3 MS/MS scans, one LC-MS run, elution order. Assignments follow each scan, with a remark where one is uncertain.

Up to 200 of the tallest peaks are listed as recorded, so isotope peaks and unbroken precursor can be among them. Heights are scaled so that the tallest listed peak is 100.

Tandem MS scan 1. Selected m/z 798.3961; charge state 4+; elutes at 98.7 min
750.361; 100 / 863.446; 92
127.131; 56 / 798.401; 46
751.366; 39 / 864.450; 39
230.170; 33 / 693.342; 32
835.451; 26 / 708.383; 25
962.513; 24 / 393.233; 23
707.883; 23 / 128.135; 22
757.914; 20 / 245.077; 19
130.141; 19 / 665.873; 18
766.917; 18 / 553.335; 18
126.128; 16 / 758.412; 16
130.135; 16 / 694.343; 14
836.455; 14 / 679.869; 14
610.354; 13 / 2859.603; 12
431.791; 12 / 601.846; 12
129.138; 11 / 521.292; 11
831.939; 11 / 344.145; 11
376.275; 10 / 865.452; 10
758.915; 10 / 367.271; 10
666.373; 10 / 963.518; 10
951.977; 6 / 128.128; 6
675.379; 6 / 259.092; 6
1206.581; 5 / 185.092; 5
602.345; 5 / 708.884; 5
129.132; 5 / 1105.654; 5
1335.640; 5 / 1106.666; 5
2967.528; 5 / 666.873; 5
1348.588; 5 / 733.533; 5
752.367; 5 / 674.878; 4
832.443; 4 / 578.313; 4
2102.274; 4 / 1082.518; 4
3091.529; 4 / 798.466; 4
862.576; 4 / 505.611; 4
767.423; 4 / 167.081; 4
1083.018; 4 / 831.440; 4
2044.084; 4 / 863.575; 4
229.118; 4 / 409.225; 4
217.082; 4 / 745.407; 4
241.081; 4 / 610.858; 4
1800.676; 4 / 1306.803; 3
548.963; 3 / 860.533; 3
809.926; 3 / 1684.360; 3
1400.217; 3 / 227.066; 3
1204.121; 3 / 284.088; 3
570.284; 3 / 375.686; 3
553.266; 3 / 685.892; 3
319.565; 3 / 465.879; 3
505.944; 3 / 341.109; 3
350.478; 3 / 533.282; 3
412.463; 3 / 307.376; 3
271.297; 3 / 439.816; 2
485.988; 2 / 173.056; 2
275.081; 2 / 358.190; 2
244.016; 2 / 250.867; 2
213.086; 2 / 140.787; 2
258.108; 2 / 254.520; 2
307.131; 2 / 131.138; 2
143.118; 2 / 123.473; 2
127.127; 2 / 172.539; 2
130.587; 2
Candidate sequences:
1) [+229.1629]-YQGDGIVEDEEETM[+15.9949]ENNEEK[+229.1629]K[+229.1629] picked at isotope +1: 90%
Fragment annotation: reporter 126.128 | reporter 127.127 | reporter 127.131 | reporter 128.128 | reporter 128.135 | reporter 129.132 | reporter 129.138 | reporter 130.135 | reporter 130.141 | reporter 131.138 | internal GD 173.056 | internal ED-CO 217.082 | internal ED-H2O 227.066 | internal VE 229.118 | tag ion 230.170 | internal EE-H2O 241.081 | internal ED 245.077 | internal EE 259.092 | internal VED 344.145 | y2++ 367.271 | y1+ 376.275 | b1+ 393.233 | y3++ 431.791 | b2+ 521.292 | y5++ 553.335 | b3+ 578.313 | y6-NH3++ 601.846 | y6-NH3++ 13C 602.345 | y6++ 610.354 | y6++ 13C 610.858 | y7-H2O++ 665.873 | y7-H2O++ 13C 666.373 | y7-H2O++ 13C2 666.873 | y7++ 674.878 | y7++ 13C 675.379 | b4+ 693.342 | b4+ 13C 694.343 | y2+ 733.533 | b5+ 750.361 | b5+ 13C 751.366 | b5+ 13C2 752.367 | a6+ 835.451 | a6+ 13C 836.455 | y3+ 862.576 | b6+ 863.446 | y3+ 13C 863.575 | b6+ 13C 864.450 | b6+ 13C2 865.452 | b7+ 962.513 | b7+ 13C 963.518 | y5+ 1105.654 | y5+ 13C 1106.666 | b9+ 1206.581

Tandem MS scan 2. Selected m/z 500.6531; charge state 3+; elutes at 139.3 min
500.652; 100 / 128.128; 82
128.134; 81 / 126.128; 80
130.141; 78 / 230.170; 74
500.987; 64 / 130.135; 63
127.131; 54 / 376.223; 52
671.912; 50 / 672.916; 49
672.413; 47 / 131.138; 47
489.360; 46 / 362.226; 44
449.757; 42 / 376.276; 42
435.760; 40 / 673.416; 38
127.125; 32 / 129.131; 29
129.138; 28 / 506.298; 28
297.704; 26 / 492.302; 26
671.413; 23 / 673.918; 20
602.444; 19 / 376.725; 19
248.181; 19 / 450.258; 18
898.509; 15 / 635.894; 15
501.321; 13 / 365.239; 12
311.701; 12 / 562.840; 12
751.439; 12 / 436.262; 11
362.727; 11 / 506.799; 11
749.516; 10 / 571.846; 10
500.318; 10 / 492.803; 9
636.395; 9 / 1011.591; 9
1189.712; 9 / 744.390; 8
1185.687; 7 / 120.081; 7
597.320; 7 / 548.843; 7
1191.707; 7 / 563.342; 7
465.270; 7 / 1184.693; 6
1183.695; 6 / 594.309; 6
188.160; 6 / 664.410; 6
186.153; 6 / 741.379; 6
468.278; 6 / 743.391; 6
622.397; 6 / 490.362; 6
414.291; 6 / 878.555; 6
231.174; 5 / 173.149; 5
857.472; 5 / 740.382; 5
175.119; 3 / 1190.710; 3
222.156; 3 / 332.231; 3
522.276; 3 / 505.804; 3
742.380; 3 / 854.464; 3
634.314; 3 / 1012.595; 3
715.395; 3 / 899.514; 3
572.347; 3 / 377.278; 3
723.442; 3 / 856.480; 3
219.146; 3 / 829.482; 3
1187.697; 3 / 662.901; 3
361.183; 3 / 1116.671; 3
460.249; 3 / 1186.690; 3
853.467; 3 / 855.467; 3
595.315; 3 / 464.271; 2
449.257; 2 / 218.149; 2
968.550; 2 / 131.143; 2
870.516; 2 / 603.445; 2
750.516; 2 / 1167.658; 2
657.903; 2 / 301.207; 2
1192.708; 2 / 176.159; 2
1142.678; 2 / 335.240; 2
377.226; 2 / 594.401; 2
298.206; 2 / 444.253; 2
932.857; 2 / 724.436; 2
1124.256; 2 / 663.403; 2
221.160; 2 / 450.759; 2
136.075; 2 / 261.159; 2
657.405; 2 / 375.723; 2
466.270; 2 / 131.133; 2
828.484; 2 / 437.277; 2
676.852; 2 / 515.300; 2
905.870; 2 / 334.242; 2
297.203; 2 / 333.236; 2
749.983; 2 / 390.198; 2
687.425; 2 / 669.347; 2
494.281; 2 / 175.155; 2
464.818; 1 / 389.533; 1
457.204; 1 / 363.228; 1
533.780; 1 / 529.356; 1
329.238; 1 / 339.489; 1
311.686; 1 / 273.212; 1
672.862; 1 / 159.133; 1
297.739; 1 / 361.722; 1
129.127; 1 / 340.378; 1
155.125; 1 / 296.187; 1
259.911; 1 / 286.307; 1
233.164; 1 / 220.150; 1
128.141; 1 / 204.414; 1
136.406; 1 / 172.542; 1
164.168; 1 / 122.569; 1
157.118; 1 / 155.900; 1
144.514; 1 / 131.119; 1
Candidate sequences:
1) K[+229.1629]ANAHFILK[+229.1629]: 50%
2) [+229.1629]-KANAHFILK[+229.1629]: 10%
3) anything else: 40%
Fragment annotation (best match): immonium F 120.081 | reporter 126.128 | reporter 127.125 | reporter 127.131 | reporter 128.128 | reporter 128.134 | reporter 128.141 | reporter 129.127 | reporter 129.131 | reporter 129.138 | reporter 130.135 | reporter 130.141 | reporter 131.133 | reporter 131.138 | reporter 131.143 | tag ion 230.170 | tag ion 13C 231.174 | b5++ 376.223 | y1+ 376.276 | b5++ 13C 376.725 | b5++ 13C2 377.226 | y1+ 13C 377.278 | b6++ 449.757 | b6++ 13C 450.258 | b6++ 13C2 450.759 | y2+ 489.360 | y2+ 13C 490.362 | parent+++ 500.652 | parent+++ 13C 500.987 | parent+++ 13C2 501.321 | b7++ 506.298 | b7++ 13C 506.799 | b8++ 562.840 | b8++ 13C 563.342 | y8++ 571.846 | y8++ 13C 572.347 | y3+ 602.444 | y3+ 13C 603.445 | a5+ 723.442 | y4+ 749.516 | y4+ 13C 750.516 | b5+ 751.439 | a6+ 870.516 | b6+ 898.509 | b6+ 13C 899.514 | b7+ 1011.591 | b7+ 13C 1012.595 | y8+ 1142.678

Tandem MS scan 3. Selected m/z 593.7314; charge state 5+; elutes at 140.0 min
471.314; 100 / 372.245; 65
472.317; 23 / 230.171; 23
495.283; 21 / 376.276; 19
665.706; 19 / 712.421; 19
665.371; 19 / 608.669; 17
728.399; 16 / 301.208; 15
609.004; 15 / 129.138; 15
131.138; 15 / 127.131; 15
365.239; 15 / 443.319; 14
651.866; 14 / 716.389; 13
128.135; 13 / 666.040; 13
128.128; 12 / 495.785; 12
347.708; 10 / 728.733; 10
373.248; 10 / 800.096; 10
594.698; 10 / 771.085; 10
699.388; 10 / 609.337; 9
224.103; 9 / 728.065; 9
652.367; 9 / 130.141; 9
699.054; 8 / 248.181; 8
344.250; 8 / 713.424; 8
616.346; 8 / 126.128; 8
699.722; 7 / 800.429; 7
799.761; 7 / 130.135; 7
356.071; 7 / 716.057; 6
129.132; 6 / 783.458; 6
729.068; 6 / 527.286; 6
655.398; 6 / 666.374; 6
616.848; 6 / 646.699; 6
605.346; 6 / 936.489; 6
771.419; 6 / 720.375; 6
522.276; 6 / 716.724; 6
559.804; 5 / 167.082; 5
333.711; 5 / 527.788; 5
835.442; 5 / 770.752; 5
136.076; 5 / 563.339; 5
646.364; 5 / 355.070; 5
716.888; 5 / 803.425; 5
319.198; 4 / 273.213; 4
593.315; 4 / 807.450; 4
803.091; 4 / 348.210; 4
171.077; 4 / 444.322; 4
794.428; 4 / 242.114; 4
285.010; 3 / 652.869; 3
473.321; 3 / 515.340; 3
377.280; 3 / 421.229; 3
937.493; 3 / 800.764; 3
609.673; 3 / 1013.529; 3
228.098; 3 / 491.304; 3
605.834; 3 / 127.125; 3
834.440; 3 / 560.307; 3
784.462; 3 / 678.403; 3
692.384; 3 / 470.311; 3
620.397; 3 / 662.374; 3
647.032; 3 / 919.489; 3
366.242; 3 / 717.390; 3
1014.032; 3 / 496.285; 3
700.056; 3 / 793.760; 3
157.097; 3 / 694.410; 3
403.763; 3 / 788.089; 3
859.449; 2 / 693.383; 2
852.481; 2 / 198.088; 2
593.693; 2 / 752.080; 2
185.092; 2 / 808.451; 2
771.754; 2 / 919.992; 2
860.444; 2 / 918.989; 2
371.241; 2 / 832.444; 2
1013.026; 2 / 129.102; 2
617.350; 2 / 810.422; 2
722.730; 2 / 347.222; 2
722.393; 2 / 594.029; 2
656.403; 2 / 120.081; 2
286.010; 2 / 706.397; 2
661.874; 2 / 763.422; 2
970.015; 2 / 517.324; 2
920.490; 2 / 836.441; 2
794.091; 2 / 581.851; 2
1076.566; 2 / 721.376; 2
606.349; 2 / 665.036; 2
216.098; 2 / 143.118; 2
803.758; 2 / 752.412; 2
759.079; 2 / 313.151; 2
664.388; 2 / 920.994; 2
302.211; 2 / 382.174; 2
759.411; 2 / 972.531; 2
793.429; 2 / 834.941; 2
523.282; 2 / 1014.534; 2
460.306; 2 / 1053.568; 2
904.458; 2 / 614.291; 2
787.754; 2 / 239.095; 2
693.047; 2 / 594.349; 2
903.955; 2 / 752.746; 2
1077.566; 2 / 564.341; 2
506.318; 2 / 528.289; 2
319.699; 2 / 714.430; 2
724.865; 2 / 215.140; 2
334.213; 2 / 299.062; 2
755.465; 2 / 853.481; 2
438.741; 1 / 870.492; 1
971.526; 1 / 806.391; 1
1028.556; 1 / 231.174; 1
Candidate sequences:
1) [+229.1629]-AAVPSGASTGIYEALELRDGDK[+229.1629]QR picked at isotope +2: 60%
2) anything else: 40%
Fragment annotation: reporter 126.128 | reporter 127.125 | reporter 127.131 | reporter 128.128 | reporter 128.135 | reporter 129.132 | reporter 129.138 | reporter 130.135 | reporter 130.141 | reporter 131.138 | immonium Y 136.076 | internal SGA-H2O 198.088 | internal SGA 216.098 | internal PSG-H2O 224.103 | tag ion 230.171 | tag ion 13C 231.174 | internal PSG 242.114 | a1+ 273.213 | b1+ 301.208 | b1+ 13C 302.211 | internal PSGA 313.151 | a2+ 344.250 | b2+ 372.245 | b2+ 13C 373.248 | a3+ 443.319 | a3+ 13C 444.322 | b3+ 471.314 | b3+ 13C 472.317 | b3+ 13C2 473.321 | b5+ 655.398 | b5+ 13C 656.403 | b6-H2O+ 694.410 | b6+ 712.421 | b6+ 13C 713.424 | b6+ 13C2 714.430 | a7+ 755.465 | b7+ 783.458 | b7+ 13C 784.462 | b8-H2O+ 852.481 | b8-H2O+ 13C 853.481 | b8+ 870.492 | b10+ 1028.556

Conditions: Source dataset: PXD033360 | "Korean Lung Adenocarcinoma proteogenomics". This one is from Homo sapiens. Experimental condition: material: lung tissue; clinical group: never-smoker lung adenocarcinoma without EGFR or ALK alteration; extract: tryptic peptides, high-pH reversed-phase fraction, global proteome; fraction: 6. Digestion of the proteins employed trypsin. The fragmentation method was HCD, and the measurements were made on Q Exactive.